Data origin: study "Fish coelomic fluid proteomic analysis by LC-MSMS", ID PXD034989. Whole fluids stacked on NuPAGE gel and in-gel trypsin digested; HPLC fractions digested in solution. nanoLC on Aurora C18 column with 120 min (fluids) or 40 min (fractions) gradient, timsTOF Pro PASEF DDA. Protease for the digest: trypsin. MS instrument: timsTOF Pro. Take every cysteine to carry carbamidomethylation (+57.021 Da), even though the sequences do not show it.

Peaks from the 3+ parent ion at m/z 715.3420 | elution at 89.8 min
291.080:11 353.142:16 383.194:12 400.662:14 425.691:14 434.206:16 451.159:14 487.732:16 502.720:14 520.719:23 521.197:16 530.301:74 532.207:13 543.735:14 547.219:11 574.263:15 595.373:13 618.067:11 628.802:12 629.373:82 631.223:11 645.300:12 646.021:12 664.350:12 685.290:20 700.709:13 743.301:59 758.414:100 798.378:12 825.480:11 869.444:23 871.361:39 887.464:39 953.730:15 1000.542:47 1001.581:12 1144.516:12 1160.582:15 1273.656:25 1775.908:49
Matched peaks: 758.414 = y7+; 629.373 = y6+; 530.301 = y5+; 743.301 = b7+; 1000.542 = y9+; 871.361 = b8+; 887.464 = y8+; 1273.656 = y11+; 869.444 = y8-H2O+; 1160.582 = y10+; 532.207 = CLEE internal
Putative IDs:
- ADPEGCIQLCLEEVANGLR (confidence 90%)
Mods: only the fixed ones | Theoretical neutral mass: 2143.0038 Da | Precursor error: +0.2 ppm | Intensity explained: 54% | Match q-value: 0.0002